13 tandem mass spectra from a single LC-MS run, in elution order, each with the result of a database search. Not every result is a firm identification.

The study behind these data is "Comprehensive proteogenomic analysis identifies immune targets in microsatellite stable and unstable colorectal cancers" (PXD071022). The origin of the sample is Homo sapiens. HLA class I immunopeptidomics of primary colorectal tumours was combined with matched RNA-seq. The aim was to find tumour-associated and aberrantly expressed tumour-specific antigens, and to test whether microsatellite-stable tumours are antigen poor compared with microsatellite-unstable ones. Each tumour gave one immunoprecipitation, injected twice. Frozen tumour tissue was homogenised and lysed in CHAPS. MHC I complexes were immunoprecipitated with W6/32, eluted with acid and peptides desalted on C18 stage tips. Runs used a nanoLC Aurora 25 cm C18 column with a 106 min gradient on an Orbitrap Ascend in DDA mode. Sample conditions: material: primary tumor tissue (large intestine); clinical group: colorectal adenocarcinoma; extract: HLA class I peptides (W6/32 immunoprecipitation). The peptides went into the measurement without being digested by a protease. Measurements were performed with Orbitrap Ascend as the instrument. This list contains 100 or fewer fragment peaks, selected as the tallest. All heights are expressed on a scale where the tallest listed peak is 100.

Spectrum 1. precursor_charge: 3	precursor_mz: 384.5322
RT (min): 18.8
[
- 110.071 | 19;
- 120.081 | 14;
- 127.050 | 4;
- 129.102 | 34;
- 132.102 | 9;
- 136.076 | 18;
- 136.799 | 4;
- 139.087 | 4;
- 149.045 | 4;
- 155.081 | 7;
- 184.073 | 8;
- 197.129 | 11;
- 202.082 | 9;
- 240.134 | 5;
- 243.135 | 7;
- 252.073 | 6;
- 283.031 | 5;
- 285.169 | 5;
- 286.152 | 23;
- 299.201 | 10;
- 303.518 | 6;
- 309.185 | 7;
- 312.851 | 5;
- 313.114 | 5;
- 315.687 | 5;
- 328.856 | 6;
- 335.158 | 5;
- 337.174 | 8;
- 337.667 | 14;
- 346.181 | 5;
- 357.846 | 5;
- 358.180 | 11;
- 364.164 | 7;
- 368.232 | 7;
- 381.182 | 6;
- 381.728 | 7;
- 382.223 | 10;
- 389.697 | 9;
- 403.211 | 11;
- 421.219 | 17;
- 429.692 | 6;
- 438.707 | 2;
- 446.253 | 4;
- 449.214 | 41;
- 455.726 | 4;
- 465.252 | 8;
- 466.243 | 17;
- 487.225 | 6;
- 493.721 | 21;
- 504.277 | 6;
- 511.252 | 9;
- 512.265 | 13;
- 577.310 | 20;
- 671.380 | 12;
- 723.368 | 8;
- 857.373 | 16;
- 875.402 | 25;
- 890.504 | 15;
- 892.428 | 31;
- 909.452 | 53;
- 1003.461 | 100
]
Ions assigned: y1+ (132.102); imm Y (136.076); int. NS-H2O (184.073); int. NS (202.082); y2-NH3+ (243.135); b2+ (286.152); b5-H2O++ (337.174); b5-NH3++ (337.667); b5++ (346.181); b6-NH3++ (381.182); b6++ (389.697); a3+ (421.219); b3+ (449.214); b4+ (577.310); b7-NH3+ (875.402); b7+ (892.428); b8-NH3+ (1003.461)
Match: REYKNSNQL
Posterior probability: 0.98

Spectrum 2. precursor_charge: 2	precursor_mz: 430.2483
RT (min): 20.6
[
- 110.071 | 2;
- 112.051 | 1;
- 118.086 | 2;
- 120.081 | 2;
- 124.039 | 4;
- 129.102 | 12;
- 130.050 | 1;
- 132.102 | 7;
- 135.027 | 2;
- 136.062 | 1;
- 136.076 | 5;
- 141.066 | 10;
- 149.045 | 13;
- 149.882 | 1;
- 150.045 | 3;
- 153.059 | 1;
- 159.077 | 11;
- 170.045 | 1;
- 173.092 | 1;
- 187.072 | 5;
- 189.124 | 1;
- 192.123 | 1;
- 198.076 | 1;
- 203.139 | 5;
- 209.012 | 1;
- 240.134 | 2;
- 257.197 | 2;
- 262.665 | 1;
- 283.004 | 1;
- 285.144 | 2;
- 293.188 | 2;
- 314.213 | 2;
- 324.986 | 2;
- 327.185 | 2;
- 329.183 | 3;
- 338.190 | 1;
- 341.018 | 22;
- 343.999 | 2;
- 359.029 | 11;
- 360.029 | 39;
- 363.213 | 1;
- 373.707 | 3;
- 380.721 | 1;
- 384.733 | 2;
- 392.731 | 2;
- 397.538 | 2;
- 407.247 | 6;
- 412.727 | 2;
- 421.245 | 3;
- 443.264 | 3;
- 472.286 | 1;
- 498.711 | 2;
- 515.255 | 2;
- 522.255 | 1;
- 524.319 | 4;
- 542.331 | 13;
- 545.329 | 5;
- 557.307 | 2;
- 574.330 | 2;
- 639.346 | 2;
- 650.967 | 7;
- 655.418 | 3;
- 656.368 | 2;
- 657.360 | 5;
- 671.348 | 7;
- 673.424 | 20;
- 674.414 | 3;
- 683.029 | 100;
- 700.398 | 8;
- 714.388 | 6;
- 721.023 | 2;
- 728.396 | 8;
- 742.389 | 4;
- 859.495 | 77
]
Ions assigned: y1+ (132.102); a2+ (159.077); b2+ (187.072); y2+ (203.139); b5-H2O++ (262.665); b6++ (329.183); y7-H2O++ (392.731); precursor-H2O++ (421.245); b4+ (443.264); b5-H2O+ (524.319); b5+ (542.331); y5+ (545.329); b6-H2O+ (639.346); y6-H2O+ (655.418); b6+ (657.360); y6+ (673.424); a7+ (700.398); b7+ (728.396); precursor+ (859.495)
Match: GEKKVDAL
Posterior probability: 0.90

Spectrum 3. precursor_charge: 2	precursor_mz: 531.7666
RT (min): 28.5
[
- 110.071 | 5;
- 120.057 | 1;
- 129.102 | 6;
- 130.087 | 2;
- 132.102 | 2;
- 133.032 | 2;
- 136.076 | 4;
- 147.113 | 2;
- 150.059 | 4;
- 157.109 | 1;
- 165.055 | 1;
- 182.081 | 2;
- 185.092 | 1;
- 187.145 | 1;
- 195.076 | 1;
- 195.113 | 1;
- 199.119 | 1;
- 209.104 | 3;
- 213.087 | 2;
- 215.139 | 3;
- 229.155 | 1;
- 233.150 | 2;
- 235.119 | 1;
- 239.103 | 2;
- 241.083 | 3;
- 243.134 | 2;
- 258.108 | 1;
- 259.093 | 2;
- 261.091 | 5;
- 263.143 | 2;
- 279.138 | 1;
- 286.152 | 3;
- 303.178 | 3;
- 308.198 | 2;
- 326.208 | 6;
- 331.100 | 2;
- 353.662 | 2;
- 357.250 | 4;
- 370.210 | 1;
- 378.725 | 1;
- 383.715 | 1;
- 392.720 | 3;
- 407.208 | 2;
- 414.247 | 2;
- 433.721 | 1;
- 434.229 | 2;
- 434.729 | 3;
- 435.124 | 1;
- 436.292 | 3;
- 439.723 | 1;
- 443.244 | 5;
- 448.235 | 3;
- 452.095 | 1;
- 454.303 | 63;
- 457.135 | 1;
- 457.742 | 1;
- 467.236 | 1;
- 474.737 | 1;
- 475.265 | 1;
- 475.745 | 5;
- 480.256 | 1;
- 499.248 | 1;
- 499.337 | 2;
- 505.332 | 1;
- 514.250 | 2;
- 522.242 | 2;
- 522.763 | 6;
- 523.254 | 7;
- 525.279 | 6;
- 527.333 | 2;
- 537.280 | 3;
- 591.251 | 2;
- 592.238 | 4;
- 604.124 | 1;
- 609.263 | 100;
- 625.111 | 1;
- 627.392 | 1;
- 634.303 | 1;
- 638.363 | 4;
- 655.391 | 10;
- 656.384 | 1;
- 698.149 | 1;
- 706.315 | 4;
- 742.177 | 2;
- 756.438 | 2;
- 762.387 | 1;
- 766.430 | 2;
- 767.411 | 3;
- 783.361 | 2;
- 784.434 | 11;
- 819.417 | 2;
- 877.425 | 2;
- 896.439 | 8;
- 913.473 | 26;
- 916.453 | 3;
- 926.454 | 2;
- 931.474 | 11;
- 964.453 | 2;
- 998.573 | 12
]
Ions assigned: y1+ (150.059); y2-H2O+ (261.091); b2+ (286.152); b6-H2O++ (383.715); b6++ (392.720); b3+ (414.247); b7-H2O++ (448.235); a4+ (499.337); precursor-H2O++ (522.763); precursor-NH3++ (523.254); b4+ (527.333); a5+ (627.392); b5-NH3+ (638.363); b5+ (655.391); a6+ (756.438); b6-NH3+ (767.411); b6+ (784.434); b7+ (913.473)
Match: REKLQEEM
Posterior probability: 0.90

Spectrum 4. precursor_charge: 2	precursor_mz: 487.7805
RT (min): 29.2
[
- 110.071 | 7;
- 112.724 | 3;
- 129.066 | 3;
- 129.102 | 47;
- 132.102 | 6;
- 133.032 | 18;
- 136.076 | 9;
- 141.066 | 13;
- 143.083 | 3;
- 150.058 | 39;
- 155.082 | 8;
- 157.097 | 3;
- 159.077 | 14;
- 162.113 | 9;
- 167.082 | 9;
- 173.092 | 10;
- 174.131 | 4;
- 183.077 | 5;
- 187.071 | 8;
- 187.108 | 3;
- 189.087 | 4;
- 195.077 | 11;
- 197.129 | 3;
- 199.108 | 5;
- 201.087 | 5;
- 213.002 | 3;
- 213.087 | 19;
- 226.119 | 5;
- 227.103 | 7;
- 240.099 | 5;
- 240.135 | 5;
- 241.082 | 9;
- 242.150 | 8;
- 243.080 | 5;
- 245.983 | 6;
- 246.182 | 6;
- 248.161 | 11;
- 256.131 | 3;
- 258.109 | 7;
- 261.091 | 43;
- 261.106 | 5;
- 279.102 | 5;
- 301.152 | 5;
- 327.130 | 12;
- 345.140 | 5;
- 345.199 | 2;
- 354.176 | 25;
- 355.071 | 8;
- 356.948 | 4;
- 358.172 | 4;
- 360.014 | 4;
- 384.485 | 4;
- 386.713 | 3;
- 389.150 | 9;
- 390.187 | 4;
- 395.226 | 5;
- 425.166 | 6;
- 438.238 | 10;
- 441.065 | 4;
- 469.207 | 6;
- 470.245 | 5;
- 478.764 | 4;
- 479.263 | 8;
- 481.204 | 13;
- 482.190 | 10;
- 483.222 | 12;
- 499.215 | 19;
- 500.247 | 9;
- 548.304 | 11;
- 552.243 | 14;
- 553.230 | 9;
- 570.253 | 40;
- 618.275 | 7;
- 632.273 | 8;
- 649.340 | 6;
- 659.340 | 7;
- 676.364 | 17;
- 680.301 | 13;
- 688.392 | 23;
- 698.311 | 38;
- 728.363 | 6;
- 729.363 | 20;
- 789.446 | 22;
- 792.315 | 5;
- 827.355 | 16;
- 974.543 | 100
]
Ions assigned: no assignments
Match: unidentified
A peptide near this m/z would explain some peaks: QTDPGAQEM/2 at m/z 488.71, with y1+ (150.058); y2+ (279.102); b3+ (345.140); b5+ (499.215); b6+ (570.253); y6+ (632.273); b7+ (698.311); b8+ (827.355)

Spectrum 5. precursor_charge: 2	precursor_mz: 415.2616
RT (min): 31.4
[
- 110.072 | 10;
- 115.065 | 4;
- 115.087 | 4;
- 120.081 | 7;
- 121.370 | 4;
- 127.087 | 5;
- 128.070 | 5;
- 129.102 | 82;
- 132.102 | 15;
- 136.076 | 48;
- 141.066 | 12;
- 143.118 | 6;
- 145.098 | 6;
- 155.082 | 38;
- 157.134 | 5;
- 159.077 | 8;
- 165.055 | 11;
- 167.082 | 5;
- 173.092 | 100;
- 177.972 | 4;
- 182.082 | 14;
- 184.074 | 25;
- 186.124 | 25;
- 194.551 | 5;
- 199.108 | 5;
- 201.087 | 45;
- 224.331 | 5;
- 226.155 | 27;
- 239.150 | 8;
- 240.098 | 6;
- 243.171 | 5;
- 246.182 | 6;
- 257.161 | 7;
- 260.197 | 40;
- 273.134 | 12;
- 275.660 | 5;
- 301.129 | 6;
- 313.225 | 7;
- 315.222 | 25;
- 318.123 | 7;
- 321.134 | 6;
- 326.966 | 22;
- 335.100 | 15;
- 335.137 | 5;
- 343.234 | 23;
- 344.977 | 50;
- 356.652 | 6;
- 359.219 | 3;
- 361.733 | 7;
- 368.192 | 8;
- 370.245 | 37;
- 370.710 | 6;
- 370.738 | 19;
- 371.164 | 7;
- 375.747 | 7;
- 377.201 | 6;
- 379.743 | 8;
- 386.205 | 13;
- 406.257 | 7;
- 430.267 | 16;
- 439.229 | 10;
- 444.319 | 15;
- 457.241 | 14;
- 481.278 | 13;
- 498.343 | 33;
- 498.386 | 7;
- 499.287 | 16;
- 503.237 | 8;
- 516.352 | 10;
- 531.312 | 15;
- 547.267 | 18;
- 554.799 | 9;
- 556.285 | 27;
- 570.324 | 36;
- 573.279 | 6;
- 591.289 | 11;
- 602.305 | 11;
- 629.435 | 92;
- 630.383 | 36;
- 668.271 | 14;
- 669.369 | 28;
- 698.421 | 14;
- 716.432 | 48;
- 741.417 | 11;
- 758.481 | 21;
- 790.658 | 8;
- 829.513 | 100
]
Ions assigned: y1+ (132.102); a2+ (173.092); b2+ (201.087); b3-H2O+ (240.098); y2-NH3+ (243.171); int. GKA (257.161); y2+ (260.197); int. KAI (313.225); y6++ (315.222); b4-H2O+ (368.192); int. GKAI (370.245); y7-H2O++ (370.738); y7++ (379.743); b4+ (386.205); precursor-H2O++ (406.257); b5-H2O+ (439.229); y4+ (444.319); b5+ (457.241); b6+ (570.324); y6+ (629.435); b7+ (698.421); y7+ (758.481); precursor+ (829.513)
Match: AEGKAIKL
Posterior probability: 0.90

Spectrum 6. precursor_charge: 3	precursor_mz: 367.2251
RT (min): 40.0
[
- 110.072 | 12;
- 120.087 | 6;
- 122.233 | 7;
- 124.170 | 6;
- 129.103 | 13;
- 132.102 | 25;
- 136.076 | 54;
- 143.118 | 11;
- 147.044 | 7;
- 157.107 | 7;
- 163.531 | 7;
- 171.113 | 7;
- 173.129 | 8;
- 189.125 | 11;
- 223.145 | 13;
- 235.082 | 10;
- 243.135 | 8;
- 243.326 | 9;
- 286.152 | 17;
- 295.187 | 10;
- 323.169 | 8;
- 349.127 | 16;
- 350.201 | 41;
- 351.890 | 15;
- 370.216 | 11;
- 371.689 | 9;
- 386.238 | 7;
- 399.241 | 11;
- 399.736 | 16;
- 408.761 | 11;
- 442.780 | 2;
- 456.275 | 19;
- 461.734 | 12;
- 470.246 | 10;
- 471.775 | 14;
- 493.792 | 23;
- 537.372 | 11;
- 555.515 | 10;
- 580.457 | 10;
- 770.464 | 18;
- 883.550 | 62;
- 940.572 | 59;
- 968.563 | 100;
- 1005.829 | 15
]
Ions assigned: y1+ (132.102); y2-H2O+ (171.113); y2+ (189.125); b2+ (286.152); b5++ (350.201); y7-NH3++ (399.241); b6++ (399.736); b7++ (456.275); a8+ (940.572); b8+ (968.563)
Match: REEKRVLGL
Posterior probability: 0.95

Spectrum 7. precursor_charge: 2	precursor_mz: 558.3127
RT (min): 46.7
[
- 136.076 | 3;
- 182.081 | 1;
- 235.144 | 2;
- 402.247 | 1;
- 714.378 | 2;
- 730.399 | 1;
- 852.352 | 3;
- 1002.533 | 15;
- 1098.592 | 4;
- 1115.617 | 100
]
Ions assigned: y3+ (402.247); b6+ (714.378); precursor+ (1115.617)
Match: RDVTLENRL
Posterior probability: 0.45

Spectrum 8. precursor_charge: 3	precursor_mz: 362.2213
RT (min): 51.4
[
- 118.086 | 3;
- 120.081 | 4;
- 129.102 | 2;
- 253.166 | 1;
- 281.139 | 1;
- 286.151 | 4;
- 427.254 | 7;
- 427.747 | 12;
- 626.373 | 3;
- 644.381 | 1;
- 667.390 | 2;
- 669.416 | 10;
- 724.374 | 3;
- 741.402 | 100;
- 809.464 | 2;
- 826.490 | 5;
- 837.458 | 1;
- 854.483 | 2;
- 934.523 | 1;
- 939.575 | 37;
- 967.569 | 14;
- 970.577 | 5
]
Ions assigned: y1+ (118.086); b2-NH3+ (253.166); int. ER (286.151); b7++ (427.747); b5+ (626.373); b6-NH3+ (724.374); b6+ (741.402); a7+ (826.490); b7-NH3+ (837.458); b7+ (854.483); a8+ (939.575); b8+ (967.569)
Match: IRAERDILV
Posterior probability: 0.90

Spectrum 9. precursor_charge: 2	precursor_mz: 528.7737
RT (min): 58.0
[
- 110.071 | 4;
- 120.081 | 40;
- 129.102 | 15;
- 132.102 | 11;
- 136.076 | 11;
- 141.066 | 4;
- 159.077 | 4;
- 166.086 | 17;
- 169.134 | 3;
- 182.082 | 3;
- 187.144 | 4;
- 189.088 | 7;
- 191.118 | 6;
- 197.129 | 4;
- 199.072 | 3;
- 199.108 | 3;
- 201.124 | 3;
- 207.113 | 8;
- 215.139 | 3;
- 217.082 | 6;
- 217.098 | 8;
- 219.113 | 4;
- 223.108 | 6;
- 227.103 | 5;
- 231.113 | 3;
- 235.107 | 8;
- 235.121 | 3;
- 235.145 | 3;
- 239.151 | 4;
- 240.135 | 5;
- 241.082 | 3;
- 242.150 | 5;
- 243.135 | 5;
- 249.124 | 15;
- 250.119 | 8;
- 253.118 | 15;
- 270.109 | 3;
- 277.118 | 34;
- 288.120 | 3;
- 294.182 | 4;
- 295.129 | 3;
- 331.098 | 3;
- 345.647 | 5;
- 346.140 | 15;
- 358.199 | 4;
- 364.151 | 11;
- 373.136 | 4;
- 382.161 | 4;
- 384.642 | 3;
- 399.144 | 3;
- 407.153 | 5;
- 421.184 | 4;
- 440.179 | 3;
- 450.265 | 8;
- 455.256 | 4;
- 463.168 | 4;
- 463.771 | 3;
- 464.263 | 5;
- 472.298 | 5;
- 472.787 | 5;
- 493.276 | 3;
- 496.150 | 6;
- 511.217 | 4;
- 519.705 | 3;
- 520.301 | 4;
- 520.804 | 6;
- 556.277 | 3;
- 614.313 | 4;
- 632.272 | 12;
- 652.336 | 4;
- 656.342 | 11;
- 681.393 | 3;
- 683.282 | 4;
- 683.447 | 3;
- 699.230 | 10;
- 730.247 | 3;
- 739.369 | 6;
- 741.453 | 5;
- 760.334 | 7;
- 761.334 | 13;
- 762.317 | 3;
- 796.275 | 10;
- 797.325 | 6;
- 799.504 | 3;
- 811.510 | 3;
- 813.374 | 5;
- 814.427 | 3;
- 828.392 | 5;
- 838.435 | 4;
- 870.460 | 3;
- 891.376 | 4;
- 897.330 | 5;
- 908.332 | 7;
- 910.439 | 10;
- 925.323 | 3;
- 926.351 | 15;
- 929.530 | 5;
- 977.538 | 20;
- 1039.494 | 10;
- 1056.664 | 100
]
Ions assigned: no assignments
Match: no peptide assigned

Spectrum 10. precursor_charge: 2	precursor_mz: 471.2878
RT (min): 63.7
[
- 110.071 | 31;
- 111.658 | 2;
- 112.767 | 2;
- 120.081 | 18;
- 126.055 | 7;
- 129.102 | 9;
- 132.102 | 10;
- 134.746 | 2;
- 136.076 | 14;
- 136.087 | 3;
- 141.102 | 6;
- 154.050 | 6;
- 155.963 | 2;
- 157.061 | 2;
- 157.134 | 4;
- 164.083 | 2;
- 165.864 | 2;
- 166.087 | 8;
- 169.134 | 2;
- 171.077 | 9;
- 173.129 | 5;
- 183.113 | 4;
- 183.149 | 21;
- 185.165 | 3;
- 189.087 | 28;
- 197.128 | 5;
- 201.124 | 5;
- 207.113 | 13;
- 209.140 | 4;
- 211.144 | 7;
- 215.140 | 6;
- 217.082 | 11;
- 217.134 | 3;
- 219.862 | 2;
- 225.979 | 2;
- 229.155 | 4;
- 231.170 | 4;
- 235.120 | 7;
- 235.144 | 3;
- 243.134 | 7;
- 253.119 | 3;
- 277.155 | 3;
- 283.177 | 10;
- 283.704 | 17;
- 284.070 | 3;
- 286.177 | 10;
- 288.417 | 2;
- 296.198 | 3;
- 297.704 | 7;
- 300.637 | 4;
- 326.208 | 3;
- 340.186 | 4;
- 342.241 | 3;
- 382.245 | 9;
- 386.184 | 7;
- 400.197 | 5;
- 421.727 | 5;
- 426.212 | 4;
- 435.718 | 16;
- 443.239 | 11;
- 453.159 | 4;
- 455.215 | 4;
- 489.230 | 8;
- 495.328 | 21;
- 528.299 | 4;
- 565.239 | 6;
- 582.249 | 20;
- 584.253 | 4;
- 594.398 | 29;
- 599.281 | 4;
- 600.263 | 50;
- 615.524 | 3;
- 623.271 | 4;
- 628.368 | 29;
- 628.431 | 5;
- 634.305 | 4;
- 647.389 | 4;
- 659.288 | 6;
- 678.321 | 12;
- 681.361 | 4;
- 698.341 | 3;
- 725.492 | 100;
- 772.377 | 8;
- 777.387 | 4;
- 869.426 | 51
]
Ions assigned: no assignments
Match: none found

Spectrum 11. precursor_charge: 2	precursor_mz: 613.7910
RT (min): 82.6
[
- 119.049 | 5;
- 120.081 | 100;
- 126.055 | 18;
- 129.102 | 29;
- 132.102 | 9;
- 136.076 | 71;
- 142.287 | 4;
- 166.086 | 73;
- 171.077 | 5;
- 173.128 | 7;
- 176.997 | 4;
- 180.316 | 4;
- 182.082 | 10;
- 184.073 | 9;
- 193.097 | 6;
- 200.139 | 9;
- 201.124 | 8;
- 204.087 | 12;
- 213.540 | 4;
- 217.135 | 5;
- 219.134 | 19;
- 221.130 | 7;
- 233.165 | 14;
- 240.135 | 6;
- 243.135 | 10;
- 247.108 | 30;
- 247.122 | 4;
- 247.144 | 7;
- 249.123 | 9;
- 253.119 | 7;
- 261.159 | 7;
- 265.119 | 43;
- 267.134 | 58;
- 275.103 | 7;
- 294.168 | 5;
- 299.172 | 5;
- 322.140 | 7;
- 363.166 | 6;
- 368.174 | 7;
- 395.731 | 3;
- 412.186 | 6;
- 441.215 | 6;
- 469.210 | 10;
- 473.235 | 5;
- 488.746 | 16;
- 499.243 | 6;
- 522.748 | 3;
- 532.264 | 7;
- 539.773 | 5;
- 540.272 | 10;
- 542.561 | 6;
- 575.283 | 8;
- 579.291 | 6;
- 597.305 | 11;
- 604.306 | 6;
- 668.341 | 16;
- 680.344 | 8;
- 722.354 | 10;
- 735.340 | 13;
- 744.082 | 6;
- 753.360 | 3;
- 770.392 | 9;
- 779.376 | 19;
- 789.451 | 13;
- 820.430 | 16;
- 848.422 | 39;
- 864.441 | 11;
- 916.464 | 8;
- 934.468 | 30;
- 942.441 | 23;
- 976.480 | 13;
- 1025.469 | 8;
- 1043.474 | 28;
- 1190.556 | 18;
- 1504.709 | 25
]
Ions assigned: no assignments
Match: unidentified

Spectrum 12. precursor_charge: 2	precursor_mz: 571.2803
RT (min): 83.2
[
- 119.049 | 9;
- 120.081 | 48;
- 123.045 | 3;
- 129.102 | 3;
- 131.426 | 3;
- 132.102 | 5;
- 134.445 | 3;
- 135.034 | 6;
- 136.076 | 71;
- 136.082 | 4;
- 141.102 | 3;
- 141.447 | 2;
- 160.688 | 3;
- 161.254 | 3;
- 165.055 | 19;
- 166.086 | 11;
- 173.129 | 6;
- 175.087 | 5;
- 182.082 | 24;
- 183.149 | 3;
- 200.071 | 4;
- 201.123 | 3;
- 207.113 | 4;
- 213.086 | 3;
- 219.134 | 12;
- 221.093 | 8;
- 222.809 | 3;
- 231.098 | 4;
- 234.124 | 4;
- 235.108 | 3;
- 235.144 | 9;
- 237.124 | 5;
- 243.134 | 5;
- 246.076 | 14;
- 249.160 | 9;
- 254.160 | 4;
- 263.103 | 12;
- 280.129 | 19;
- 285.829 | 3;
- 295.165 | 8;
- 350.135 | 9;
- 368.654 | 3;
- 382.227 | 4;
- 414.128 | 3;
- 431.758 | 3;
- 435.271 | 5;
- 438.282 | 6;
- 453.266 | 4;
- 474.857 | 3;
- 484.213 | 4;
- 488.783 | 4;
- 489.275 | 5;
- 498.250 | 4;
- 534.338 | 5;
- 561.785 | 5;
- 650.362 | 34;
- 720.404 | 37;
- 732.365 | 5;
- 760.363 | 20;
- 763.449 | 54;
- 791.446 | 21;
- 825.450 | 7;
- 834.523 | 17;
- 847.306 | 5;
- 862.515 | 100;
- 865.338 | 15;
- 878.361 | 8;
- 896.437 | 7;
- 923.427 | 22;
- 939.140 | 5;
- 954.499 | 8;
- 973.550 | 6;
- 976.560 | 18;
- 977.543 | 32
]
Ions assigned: y1+ (132.102); imm Y (136.076); y2-H2O+ (201.123); y2+ (219.134); b2+ (254.160); b4+ (484.213); a6+ (732.365); b6+ (760.363); b7+ (923.427)
Match: RPDDYLYSL
Posterior probability: 0.55
Looks chimeric with: APIRPDIVNF/2 at m/z 571.32, with y1+ (166.086); y2+ (280.129); b4+ (438.282); b6+ (650.362); b7+ (763.449); b8+ (862.515); y8+ (973.550); b9+ (976.560)

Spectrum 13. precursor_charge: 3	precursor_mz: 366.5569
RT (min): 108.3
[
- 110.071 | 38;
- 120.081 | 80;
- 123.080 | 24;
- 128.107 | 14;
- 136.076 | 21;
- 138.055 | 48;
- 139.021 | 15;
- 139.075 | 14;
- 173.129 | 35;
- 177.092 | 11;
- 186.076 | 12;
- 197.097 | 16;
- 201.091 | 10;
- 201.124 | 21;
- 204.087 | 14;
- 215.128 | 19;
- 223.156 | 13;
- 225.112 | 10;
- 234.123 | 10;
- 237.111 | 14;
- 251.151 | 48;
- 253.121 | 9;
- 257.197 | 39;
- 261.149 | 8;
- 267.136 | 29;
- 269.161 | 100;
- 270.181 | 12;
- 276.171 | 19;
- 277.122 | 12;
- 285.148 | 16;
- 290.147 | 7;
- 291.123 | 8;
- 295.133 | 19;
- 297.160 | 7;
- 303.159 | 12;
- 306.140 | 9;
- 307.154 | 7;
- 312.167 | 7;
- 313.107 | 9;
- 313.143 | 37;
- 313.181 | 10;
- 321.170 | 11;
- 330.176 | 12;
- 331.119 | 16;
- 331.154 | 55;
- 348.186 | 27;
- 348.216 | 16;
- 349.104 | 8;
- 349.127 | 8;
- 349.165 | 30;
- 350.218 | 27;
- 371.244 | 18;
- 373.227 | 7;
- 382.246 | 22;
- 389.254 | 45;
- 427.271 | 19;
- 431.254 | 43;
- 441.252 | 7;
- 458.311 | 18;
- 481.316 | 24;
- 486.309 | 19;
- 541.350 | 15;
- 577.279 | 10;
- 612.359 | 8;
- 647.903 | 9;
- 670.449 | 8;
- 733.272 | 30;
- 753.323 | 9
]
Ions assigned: imm H (110.071); imm F (120.081); y2-H2O+ (251.151); y2+ (269.161); b2+ (276.171); int. VLH (350.218); b3-H2O+ (371.244); y3+ (382.246); b3+ (389.254); int. IPMV (441.252); a4+ (458.311); y4+ (481.316); b4+ (486.309); y5+ (612.359)
Match: FKIPMVLHL
Posterior probability: 0.98